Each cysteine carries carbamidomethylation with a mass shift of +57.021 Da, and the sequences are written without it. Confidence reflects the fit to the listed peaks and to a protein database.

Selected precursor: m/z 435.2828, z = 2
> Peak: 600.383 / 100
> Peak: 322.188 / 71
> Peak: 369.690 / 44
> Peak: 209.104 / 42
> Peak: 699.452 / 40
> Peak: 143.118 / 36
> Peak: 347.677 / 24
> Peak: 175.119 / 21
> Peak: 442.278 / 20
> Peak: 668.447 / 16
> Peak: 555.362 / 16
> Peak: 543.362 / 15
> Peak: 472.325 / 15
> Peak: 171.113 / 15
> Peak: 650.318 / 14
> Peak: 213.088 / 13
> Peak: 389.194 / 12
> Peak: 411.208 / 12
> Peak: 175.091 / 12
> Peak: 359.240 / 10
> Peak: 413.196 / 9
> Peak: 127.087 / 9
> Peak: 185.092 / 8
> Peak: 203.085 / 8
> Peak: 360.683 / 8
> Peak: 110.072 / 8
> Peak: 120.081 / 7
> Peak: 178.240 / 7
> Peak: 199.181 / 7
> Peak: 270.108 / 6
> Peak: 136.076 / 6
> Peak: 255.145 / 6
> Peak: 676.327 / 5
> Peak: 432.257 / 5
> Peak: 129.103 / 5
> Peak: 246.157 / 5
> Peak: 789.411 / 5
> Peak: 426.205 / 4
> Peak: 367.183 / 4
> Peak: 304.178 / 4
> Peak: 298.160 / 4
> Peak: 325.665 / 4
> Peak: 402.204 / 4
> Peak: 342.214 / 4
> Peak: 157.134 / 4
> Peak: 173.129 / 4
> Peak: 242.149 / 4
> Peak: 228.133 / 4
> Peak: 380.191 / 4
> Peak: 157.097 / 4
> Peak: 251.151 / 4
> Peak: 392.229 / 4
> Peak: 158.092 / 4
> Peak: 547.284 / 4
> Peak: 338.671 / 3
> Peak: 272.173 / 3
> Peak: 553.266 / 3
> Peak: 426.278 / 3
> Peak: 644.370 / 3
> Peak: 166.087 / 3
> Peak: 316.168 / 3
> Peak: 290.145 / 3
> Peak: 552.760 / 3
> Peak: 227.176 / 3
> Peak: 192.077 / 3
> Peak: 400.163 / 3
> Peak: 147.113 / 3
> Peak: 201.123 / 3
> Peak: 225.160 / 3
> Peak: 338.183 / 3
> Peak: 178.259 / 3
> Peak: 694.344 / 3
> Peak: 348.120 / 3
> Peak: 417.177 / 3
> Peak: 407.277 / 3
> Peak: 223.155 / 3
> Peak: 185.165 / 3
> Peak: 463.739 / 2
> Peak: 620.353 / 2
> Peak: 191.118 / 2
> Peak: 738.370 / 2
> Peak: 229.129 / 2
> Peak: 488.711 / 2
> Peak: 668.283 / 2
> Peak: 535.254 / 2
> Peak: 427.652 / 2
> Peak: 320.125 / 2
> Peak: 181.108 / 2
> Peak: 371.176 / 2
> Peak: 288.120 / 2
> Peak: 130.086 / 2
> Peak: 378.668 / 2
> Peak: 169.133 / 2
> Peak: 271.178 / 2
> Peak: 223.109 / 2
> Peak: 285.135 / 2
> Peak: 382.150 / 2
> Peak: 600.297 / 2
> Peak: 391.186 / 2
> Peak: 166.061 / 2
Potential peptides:
#1 GLVGAILAR | 0.99
Mods: none | Monoisotopic mass: 868.5494 Da | Share of listed intensity explained: 33% | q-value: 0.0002 | Order not fixed by the main ion series: G1-L2
Peak assignments:
- 600.383: y6
- 699.452: y7
- 143.118: a2
- 175.119: y1
- 543.362: y5
- 472.325: y4
- 171.113: b2
- 359.240: y3
- 246.157: y2
- 342.214: y3-17
- 242.149: GAI internal
- 228.133: VGA internal
- 158.092: y1-17
- 426.278: prec-18^2+
- 229.129: y2-17
Likely co-fragmented peptide: IDFHLEDSLGR/3 at m/z 434.55, with y4 432.257, y5 547.284, y6 676.327, y7 789.411

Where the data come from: The biological source of the sample is Moorella thermoacetica ATCC 39073. The sample: strain: ATCC 39073. Digest: trypsin. How were the spectra acquired? On Orbitrap Fusion Lumos, using HCD.